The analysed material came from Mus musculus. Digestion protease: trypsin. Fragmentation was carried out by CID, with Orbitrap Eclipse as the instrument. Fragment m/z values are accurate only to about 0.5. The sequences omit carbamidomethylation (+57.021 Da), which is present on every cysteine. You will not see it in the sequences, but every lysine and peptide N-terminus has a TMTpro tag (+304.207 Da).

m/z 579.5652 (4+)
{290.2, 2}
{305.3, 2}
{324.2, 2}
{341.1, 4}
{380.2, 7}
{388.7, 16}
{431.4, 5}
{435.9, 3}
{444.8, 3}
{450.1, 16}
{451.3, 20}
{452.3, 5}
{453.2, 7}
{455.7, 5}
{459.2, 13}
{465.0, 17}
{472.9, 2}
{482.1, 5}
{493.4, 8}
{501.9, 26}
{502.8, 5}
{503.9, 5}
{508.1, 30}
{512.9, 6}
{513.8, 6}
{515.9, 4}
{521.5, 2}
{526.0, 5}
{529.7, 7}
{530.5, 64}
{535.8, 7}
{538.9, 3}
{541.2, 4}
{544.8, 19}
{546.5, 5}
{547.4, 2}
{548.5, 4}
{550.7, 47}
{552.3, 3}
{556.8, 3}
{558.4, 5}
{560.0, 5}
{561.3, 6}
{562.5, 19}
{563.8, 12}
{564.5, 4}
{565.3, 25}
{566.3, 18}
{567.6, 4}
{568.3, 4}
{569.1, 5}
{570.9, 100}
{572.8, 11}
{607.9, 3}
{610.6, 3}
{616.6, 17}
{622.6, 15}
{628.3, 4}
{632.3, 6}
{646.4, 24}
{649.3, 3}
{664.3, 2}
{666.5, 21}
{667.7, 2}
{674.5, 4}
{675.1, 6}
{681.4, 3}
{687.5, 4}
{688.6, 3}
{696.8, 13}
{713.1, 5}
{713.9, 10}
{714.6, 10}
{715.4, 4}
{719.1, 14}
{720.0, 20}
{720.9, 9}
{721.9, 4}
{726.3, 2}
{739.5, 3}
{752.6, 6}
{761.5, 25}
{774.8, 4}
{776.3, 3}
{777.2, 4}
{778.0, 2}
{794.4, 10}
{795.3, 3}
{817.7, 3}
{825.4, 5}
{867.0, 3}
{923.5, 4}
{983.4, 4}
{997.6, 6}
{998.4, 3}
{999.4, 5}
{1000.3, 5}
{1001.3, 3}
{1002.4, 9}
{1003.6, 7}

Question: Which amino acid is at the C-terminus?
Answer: Residue: lysine (K).

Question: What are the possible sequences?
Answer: RGYPVYNHTEQTNK - very high

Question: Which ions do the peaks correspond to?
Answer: y1 451.3, y2 565.3, y3 666.5, y4 794.4, y5 923.5, y9++ 720.0, b3 681.4, b8++ 646.4, b9++ 696.8, b10+++ 508.1, b11+++ 550.7, b13+++ 622.6, b10++ or b4-NH3 761.5, y1 iso1 452.3, y3 iso1 667.7, y4 iso1 795.3